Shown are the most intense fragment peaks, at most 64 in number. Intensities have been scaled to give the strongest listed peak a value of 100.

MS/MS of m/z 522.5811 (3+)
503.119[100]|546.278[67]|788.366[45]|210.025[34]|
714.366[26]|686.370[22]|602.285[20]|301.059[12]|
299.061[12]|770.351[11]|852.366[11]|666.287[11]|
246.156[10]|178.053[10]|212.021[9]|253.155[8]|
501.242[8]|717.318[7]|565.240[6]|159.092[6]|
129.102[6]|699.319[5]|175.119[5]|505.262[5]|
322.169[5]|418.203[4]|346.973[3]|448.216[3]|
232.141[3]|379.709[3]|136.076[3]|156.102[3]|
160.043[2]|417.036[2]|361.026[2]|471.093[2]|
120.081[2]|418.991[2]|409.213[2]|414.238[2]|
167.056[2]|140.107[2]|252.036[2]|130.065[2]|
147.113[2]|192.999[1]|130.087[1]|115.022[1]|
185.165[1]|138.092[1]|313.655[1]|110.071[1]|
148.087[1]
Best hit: FRGANPAWTM[Oxidation]GDAR
Certainty: 0.99
Modifications: oxidation on M10
Theoretical neutral mass: 1564.7205 Da
Matched intensity: 48%
Bonds covered: 8 of 13
Precursor neutral mass: 1564.721 Da
Fragment ions:
175.119 y1
246.156 y2
418.203 y4
565.240 y5
666.287 y6
852.366 y7
546.278 b5
322.169 b6 2+
714.366 b7
501.242 y5-CH4SO
602.285 y6-CH4SO
788.366 y7-CH4SO
313.655 b6-NH3 2+
686.370 a7
120.081 immonium F
159.092 immonium W

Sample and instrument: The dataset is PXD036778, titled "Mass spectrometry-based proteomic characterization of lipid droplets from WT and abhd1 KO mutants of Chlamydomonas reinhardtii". The sample was taken from Chlamydomonas reinhardtii. Proteolysis: trypsin. Which instrument? Q Exactive HF.